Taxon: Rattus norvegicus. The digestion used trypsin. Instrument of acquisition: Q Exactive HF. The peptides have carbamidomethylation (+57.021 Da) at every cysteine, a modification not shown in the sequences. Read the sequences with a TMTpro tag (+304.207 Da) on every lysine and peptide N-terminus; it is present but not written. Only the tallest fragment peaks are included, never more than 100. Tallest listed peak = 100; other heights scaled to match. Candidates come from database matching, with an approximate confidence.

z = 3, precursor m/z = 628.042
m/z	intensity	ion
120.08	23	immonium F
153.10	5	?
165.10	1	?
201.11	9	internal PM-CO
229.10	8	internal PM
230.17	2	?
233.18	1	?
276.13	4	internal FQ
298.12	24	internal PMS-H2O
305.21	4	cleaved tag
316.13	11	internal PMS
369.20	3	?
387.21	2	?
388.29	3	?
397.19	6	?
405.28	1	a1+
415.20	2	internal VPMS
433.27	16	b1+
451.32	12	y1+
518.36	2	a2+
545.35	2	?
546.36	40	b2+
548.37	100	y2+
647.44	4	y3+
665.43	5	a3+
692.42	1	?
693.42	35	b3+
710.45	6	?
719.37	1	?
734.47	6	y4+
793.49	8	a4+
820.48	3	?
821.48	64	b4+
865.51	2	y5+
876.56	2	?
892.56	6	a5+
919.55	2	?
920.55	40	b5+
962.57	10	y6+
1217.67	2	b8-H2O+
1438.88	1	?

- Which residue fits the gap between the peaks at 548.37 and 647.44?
  It works out to 99.07, which fits valine (V) (residue mass 99.07).

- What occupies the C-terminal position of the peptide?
  Lysine (K).

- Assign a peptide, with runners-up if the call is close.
  1) QLFQVPMSVPK, 0.99

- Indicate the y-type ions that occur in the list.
  y1, y2, y3, y4, y5 and y6.